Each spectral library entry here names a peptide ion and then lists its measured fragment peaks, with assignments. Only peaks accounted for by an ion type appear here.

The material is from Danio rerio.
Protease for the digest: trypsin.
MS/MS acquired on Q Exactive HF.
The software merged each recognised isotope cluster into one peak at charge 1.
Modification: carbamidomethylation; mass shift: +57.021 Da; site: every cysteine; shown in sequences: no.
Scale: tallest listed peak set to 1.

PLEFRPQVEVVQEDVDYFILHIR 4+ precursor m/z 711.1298
199.180  0.18 (internal-IL-CO)
211.144  0.14 (b(2))
227.176  0.17 (internal-IL)
228.134  0.14 (internal-QV)
288.203  0.16 (y(2))
373.132  0.10 (internal-QED)
425.262  0.24 (y(3))
538.348  0.38 (y(4))
548.791  0.18 (b(9)++)
651.433  0.47 (y(5))
798.498  0.43 (y(6))
833.925  0.19 (b(14)++)
961.560  0.44 (y(7))
1076.588  0.98 (y(8))
1195.642  1.00 (b(10))
1294.698  0.17 (b(11))
Assignment confidence: confident, 99%